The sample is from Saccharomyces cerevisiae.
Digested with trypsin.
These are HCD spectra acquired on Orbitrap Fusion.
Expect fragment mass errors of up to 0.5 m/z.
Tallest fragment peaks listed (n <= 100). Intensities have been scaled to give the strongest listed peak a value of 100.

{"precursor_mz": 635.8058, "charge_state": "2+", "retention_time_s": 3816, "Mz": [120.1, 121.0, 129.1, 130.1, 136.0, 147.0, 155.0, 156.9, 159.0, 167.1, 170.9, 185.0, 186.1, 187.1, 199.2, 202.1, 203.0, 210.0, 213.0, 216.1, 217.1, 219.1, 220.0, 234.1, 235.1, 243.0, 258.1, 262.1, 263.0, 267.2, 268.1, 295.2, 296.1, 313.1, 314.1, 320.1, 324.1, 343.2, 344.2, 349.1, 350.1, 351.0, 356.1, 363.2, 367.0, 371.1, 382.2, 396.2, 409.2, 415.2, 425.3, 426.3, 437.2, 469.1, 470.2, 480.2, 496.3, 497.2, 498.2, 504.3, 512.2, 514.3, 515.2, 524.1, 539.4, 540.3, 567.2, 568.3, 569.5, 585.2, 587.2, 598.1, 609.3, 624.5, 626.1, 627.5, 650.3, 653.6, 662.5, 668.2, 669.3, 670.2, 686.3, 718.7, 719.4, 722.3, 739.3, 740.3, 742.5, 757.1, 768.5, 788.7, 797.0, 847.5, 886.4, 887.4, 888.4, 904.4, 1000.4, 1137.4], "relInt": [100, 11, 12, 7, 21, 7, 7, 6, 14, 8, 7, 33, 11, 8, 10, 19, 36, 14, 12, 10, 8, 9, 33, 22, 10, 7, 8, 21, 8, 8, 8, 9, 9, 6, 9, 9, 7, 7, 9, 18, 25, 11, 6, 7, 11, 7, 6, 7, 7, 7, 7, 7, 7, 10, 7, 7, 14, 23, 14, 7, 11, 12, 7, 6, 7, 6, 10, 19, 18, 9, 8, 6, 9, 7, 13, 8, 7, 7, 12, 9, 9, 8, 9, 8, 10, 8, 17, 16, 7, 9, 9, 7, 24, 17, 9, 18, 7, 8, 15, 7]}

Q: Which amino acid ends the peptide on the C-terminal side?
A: S, serine.

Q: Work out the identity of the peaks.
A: 120.1 = immonium F, 129.1 = b2, 202.1 = y2-H2O, 203.0 = y2-NH3, 220.0 = y2, 243.0 = b3, 344.2 = b4, 349.1 = y3-H2O, 350.1 = y3-NH3, 367.0 = y3, 496.3 = b6-H2O or y4-H2O, 497.2 = b6-NH3 or y4-NH3, 514.3 = y4 or b6, 567.2 = b7-H2O or y5-H2O, 568.3 = b7-NH3 or y5-NH3, 585.2 = y5 or b7, 668.2 = b8-H2O or y6-H2O, 669.3 = b8-NH3 or y6-NH3, 686.3 = y6 or b8, 739.3 = b9-H2O or y7-H2O, 757.1 = y7 or b9, 886.4 = b10-H2O, 887.4 = b10-NH3, 888.4 = b10-NH3 M+1, 904.4 = b10

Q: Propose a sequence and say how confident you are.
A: AGNTGLATAFFNS
Conf.: 0.98

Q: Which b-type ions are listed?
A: b2, b3, b4 and b10.